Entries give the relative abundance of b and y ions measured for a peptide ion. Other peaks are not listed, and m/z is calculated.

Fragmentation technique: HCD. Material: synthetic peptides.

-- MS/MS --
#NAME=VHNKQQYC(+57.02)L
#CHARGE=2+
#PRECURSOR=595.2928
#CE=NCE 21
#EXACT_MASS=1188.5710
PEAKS
peak_mz = 237.135 | relInt = 88 | label = b2
peak_mz = 292.133 | relInt = 31 | label = y2
peak_mz = 351.178 | relInt = 9 | label = b3
peak_mz = 449.730 | relInt = 7 | label = b7^2
peak_mz = 529.745 | relInt = 87 | label = b8^2
peak_mz = 545.759 | relInt = 74 | label = y8^2
peak_mz = 735.390 | relInt = 11 | label = b6
peak_mz = 839.408 | relInt = 9 | label = y6
peak_mz = 898.453 | relInt = 47 | label = b7
peak_mz = 953.451 | relInt = 100 | label = y7

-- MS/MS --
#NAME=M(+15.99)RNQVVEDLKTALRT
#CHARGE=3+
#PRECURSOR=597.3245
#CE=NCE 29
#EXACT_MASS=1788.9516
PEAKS
peak_mz = 120.066 | relInt = 34 | label = y1
peak_mz = 273.626 | relInt = 13 | label = b4^2
peak_mz = 323.160 | relInt = 16 | label = b5^2
peak_mz = 345.219 | relInt = 18 | label = y6^2
peak_mz = 389.251 | relInt = 7 | label = y3
peak_mz = 401.761 | relInt = 51 | label = y7^2
peak_mz = 459.274 | relInt = 9 | label = y8^2
peak_mz = 460.288 | relInt = 16 | label = y4
peak_mz = 494.729 | relInt = 8 | label = b8^2
peak_mz = 523.796 | relInt = 12 | label = y9^2
peak_mz = 546.245 | relInt = 13 | label = b4
peak_mz = 561.336 | relInt = 100 | label = y5
peak_mz = 645.314 | relInt = 26 | label = b5
peak_mz = 665.843 | relInt = 12 | label = b11^2
peak_mz = 689.430 | relInt = 32 | label = y6
peak_mz = 743.915 | relInt = 7 | label = y13^2
peak_mz = 744.382 | relInt = 19 | label = b6
peak_mz = 873.425 | relInt = 15 | label = b7
peak_mz = 917.541 | relInt = 11 | label = y8
peak_mz = 988.452 | relInt = 42 | label = b8
peak_mz = 1046.584 | relInt = 20 | label = y9
peak_mz = 1101.536 | relInt = 16 | label = b9

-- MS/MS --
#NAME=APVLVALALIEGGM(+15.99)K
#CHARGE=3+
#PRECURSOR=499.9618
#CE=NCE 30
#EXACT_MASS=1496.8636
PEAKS
peak_mz = 147.113 | relInt = 3 | label = y1
peak_mz = 169.097 | relInt = 3 | label = b2
peak_mz = 268.166 | relInt = 3 | label = b3
peak_mz = 294.148 | relInt = 2 | label = y2
peak_mz = 325.663 | relInt = 11 | label = y6^2
peak_mz = 351.170 | relInt = 6 | label = y3
peak_mz = 381.250 | relInt = 9 | label = b4
peak_mz = 382.205 | relInt = 8 | label = y7^2
peak_mz = 408.191 | relInt = 61 | label = y4
peak_mz = 480.318 | relInt = 22 | label = b5
peak_mz = 537.234 | relInt = 100 | label = y5
peak_mz = 551.355 | relInt = 35 | label = b6
peak_mz = 650.318 | relInt = 71 | label = y6
peak_mz = 664.439 | relInt = 57 | label = b7
peak_mz = 735.476 | relInt = 78 | label = b8
peak_mz = 763.402 | relInt = 22 | label = y7
peak_mz = 834.439 | relInt = 14 | label = y8
peak_mz = 848.560 | relInt = 27 | label = b9

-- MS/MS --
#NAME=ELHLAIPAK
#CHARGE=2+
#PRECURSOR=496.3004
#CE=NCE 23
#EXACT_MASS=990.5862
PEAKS
peak_mz = 147.113 | relInt = 12 | label = y1
peak_mz = 218.150 | relInt = 3 | label = y2
peak_mz = 243.134 | relInt = 4 | label = b2
peak_mz = 315.203 | relInt = 39 | label = y3
peak_mz = 375.237 | relInt = 100 | label = y7^2
peak_mz = 380.193 | relInt = 25 | label = b3
peak_mz = 387.729 | relInt = 1 | label = b7^2
peak_mz = 423.248 | relInt = 1 | label = b8^2
peak_mz = 428.287 | relInt = 10 | label = y4
peak_mz = 431.779 | relInt = 16 | label = y8^2
peak_mz = 493.277 | relInt = 12 | label = b4
peak_mz = 499.324 | relInt = 29 | label = y5
peak_mz = 564.314 | relInt = 12 | label = b5
peak_mz = 612.408 | relInt = 30 | label = y6
peak_mz = 677.398 | relInt = 22 | label = b6
peak_mz = 749.467 | relInt = 12 | label = y7
peak_mz = 774.451 | relInt = 1 | label = b7
peak_mz = 845.488 | relInt = 6 | label = b8

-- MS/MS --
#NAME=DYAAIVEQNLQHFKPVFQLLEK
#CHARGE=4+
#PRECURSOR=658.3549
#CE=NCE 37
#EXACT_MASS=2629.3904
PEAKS
peak_mz = 147.113 | relInt = 21 | label = y1
peak_mz = 279.098 | relInt = 100 | label = b2
peak_mz = 350.135 | relInt = 77 | label = b3
peak_mz = 389.239 | relInt = 12 | label = y3
peak_mz = 421.172 | relInt = 29 | label = b4
peak_mz = 502.324 | relInt = 11 | label = y4
peak_mz = 777.451 | relInt = 17 | label = y6
peak_mz = 813.972 | relInt = 13 | label = y13^2
peak_mz = 870.993 | relInt = 17 | label = y14^2
peak_mz = 935.023 | relInt = 17 | label = y15^2
peak_mz = 973.572 | relInt = 52 | label = y8
peak_mz = 999.544 | relInt = 36 | label = y16^2
peak_mz = 1049.078 | relInt = 21 | label = y17^2
peak_mz = 1101.667 | relInt = 15 | label = y9
peak_mz = 1248.735 | relInt = 13 | label = y10
peak_mz = 1385.794 | relInt = 17 | label = y11

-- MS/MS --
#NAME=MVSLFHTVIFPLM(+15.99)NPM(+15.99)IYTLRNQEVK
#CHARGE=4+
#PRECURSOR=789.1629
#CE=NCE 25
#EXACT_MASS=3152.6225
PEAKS
peak_mz = 147.113 | relInt = 36 | label = y1
peak_mz = 231.116 | relInt = 30 | label = b2
peak_mz = 246.181 | relInt = 15 | label = y2
peak_mz = 358.183 | relInt = 13 | label = b6^2
peak_mz = 458.241 | relInt = 7 | label = b8^2
peak_mz = 514.784 | relInt = 9 | label = b9^2
peak_mz = 588.318 | relInt = 17 | label = b10^2
peak_mz = 636.844 | relInt = 10 | label = b11^2
peak_mz = 660.341 | relInt = 98 | label = y16^3
peak_mz = 709.364 | relInt = 34 | label = y17^3
peak_mz = 754.401 | relInt = 53 | label = y12^2
peak_mz = 773.426 | relInt = 19 | label = y6
peak_mz = 811.422 | relInt = 42 | label = y13^2
peak_mz = 816.407 | relInt = 16 | label = b7
peak_mz = 846.442 | relInt = 10 | label = b21^3
peak_mz = 859.450 | relInt = 15 | label = y21^3
peak_mz = 884.940 | relInt = 46 | label = y14^2
peak_mz = 915.476 | relInt = 54 | label = b8
peak_mz = 941.482 | relInt = 25 | label = y15^2
peak_mz = 975.178 | relInt = 16 | label = y24^3
peak_mz = 990.008 | relInt = 100 | label = y16^2
peak_mz = 1028.560 | relInt = 58 | label = b9
peak_mz = 1063.542 | relInt = 20 | label = y17^2
peak_mz = 1084.043 | relInt = 18 | label = b18^2
peak_mz = 1175.628 | relInt = 46 | label = b10

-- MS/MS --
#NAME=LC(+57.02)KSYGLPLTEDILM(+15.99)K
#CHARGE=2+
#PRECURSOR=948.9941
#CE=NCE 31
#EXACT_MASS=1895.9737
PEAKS
peak_mz = 147.113 | relInt = 13 | label = y1
peak_mz = 274.122 | relInt = 67 | label = b2
peak_mz = 294.148 | relInt = 42 | label = y2
peak_mz = 402.217 | relInt = 15 | label = b3
peak_mz = 407.232 | relInt = 26 | label = y3
peak_mz = 489.249 | relInt = 32 | label = b4
peak_mz = 520.316 | relInt = 19 | label = y4
peak_mz = 623.342 | relInt = 4 | label = y11^2
peak_mz = 635.343 | relInt = 13 | label = y5
peak_mz = 652.312 | relInt = 12 | label = b5
peak_mz = 689.340 | relInt = 8 | label = b12^2
peak_mz = 709.334 | relInt = 27 | label = b6
peak_mz = 764.386 | relInt = 13 | label = y6
peak_mz = 802.424 | relInt = 4 | label = b14^2
peak_mz = 812.437 | relInt = 12 | label = y14^2
peak_mz = 822.418 | relInt = 43 | label = b7
peak_mz = 865.434 | relInt = 17 | label = y7
peak_mz = 892.452 | relInt = 5 | label = y15^2
peak_mz = 919.471 | relInt = 5 | label = b8
peak_mz = 978.518 | relInt = 4 | label = y8
peak_mz = 1032.555 | relInt = 5 | label = b9
peak_mz = 1075.570 | relInt = 100 | label = y9
peak_mz = 1133.602 | relInt = 2 | label = b10
peak_mz = 1188.654 | relInt = 8 | label = y10
peak_mz = 1245.676 | relInt = 25 | label = y11
peak_mz = 1377.672 | relInt = 9 | label = b12
peak_mz = 1408.739 | relInt = 12 | label = y12
peak_mz = 1490.756 | relInt = 4 | label = b13
peak_mz = 1495.771 | relInt = 17 | label = y13
peak_mz = 1623.866 | relInt = 5 | label = y14

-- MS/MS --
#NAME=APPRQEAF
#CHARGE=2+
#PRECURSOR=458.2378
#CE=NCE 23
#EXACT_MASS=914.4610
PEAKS
peak_mz = 166.086 | relInt = 15 | label = y1
peak_mz = 169.097 | relInt = 29 | label = b2
peak_mz = 237.123 | relInt = 6 | label = y2
peak_mz = 266.150 | relInt = 1 | label = b3
peak_mz = 275.658 | relInt = 1 | label = b5^2
peak_mz = 340.180 | relInt = 7 | label = b6^2
peak_mz = 366.166 | relInt = 1 | label = y3
peak_mz = 374.193 | relInt = 5 | label = y6^2
peak_mz = 375.698 | relInt = 30 | label = b7^2
peak_mz = 422.251 | relInt = 1 | label = b4
peak_mz = 422.719 | relInt = 66 | label = y7^2
peak_mz = 494.225 | relInt = 1 | label = y4
peak_mz = 550.310 | relInt = 1 | label = b5
peak_mz = 650.326 | relInt = 2 | label = y5
peak_mz = 679.352 | relInt = 9 | label = b6
peak_mz = 747.378 | relInt = 100 | label = y6
peak_mz = 750.389 | relInt = 20 | label = b7
peak_mz = 844.431 | relInt = 4 | label = y7

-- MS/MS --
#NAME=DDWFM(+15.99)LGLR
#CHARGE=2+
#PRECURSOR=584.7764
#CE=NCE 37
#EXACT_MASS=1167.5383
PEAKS
peak_mz = 175.119 | relInt = 54 | label = y1
peak_mz = 231.061 | relInt = 23 | label = b2
peak_mz = 288.203 | relInt = 16 | label = y2
peak_mz = 303.176 | relInt = 1 | label = y5^2
peak_mz = 345.224 | relInt = 81 | label = y3
peak_mz = 376.710 | relInt = 2 | label = y6^2
peak_mz = 417.140 | relInt = 30 | label = b3
peak_mz = 458.309 | relInt = 100 | label = y4
peak_mz = 469.749 | relInt = 1 | label = y7^2
peak_mz = 564.209 | relInt = 5 | label = b4
peak_mz = 605.344 | relInt = 88 | label = y5
peak_mz = 711.244 | relInt = 2 | label = b5
peak_mz = 752.412 | relInt = 100 | label = y6
peak_mz = 938.492 | relInt = 9 | label = y7